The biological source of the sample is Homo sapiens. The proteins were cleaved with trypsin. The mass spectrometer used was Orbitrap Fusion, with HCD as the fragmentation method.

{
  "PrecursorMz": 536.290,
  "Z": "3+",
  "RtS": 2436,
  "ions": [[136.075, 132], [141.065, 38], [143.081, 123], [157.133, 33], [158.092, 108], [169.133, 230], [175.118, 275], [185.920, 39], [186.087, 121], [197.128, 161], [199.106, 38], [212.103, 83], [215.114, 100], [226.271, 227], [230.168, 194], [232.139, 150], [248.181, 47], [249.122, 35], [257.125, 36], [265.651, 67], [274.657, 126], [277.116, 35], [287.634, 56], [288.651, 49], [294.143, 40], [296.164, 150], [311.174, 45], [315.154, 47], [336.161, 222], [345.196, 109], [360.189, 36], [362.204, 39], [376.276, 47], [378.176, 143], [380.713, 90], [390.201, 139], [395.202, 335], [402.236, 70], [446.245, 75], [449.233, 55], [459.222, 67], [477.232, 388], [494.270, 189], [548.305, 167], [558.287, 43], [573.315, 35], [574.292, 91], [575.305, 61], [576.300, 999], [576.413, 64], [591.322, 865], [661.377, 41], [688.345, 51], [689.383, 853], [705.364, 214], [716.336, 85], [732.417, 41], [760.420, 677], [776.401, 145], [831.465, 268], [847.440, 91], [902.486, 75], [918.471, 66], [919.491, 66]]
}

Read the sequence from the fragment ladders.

Neutral precursor mass: 1605.848 Da, from m/z 536.290 at charge 3+.

y series read C-terminus first; origin at water plus a proton (19.018):
y1 175.118: +156.100 = R
y2 232.139: +57.021 = G
y3 395.202: +163.063 = Y
y4 494.270: +99.068 = V
y5 591.322: +97.052 = P
y6 705.364: +114.042 = N
y7 776.401: +71.037 = A
y8 847.440: +71.039 = A
y9 918.471: +71.031 = A
Subtracting the last y ion from MH+: 688.38 = a gap, not read here

Reading the b ions from the N-terminus, with a proton (1.007) as the start:
b1 390.201: +389.194 = C(+57.02) with the terminal +229.16
b2 477.232: +87.031 = S
b3 576.300: +99.068 = V
b4 689.383: +113.083 = L/I
b5 760.420: +71.037 = A
b6 831.465: +71.045 = A
b7 902.486: +71.021 = A

The match is the peptide [TMT6plex]-C[Carbamidomethyl]SVLAAANPVYGR. Its calculated mass is 1605.850 Da. The ladders do not distinguish L from I.

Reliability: confident, 99%
Peak labels:
| m/z | ion |
|---|---|
| 136.075 | imm. Y |
| 143.081 | internal AA |
| 158.092 | y1-NH3 |
| 169.133 | internal PV-CO |
| 175.118 | y1 |
| 186.087 | internal AN |
| 197.128 | internal PV |
| 212.103 | internal NP |
| 215.114 | y2-NH3 |
| 230.168 | tag ion |
| 232.139 | y2 |
| 257.125 | internal AAN |
| 296.164 | y5²⁺ |
| 360.189 | internal PVY |
| 362.204 | a1 |
| 378.176 | y3-NH3 |
| 390.201 | b1 |
| 395.202 | y3 |
| 449.233 | a2 |
| 459.222 | b2-H2O |
| 477.232 | b2 |
| 494.270 | y4 |
| 548.305 | a3 |
| 558.287 | b3-H2O |
| 574.292 | y5-NH3 |
| 576.300 | b3 |
| 591.322 | y5 |
| 688.345 | y6-NH3 |
| 689.383 | b4 |
| 705.364 | y6 |
| 760.420 | b5 |
| 776.401 | y7 |
| 831.465 | b6 |
| 847.440 | y8 |
| 902.486 | b7 |
| 918.471 | y9 |